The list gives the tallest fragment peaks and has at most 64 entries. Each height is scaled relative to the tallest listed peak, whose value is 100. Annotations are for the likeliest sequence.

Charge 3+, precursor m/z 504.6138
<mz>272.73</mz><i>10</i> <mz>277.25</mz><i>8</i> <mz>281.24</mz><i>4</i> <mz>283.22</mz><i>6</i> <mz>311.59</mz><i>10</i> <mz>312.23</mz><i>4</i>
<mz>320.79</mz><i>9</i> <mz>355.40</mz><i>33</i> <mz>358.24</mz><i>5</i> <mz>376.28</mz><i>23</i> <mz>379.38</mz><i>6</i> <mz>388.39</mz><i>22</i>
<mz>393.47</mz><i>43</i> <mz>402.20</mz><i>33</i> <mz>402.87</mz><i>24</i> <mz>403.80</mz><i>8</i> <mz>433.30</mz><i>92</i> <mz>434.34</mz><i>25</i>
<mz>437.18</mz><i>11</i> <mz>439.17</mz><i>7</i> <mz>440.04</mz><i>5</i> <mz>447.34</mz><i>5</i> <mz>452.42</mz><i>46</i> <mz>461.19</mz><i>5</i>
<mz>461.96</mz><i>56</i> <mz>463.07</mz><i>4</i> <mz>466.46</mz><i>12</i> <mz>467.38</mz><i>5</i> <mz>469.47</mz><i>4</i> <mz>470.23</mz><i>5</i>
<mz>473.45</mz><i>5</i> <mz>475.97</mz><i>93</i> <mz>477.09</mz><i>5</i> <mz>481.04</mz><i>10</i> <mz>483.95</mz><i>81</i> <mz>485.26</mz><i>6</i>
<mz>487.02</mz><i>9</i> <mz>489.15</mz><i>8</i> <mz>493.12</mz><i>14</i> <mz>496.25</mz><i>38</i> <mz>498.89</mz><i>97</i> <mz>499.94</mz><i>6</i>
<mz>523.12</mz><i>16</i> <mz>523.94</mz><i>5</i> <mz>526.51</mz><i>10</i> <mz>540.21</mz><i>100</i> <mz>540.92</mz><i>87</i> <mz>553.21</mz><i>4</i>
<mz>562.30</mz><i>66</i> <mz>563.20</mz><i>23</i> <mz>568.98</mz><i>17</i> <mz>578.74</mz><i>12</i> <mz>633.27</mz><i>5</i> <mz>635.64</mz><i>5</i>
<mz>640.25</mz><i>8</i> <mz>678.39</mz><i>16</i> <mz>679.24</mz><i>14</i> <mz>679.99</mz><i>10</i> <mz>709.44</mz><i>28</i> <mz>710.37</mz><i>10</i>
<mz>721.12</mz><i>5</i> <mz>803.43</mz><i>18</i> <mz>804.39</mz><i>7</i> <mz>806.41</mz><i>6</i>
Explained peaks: 277.25 is b3^2 | 320.79 is b4^2 | 355.40 is y4^2 | 358.24 is y1-H2O | 376.28 is y1 | 402.20 is b5^2 | 433.30 is y2 | 434.34 is y2 13C | 475.97 is b6^2 | 498.89 is parent-H2O^3 | 540.21 is b7^2 | 562.30 is y3 | 563.20 is y3 13C | 568.98 is b8^2 | 640.25 is b4 | 709.44 is y4 | 710.37 is y4 13C | 803.43 is b5 | 804.39 is b5 13C
Peptide call: [TMT6plex]-VHSSYFEGK[TMT6plex]
Confidence: confident
Lower-ranked matches: none found
Precursor mass error: +0.7 ppm
Backbone bonds with an ion: 6 of 8
Organism: Mus musculus
Precursor neutral mass: 1510.820 Da

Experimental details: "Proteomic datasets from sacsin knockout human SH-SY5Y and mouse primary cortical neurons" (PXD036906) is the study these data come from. The sample comes from Mus musculus. Protease used: trypsin. Frag. method: CID. MS2 resolution: low (0.5 m/z tolerance).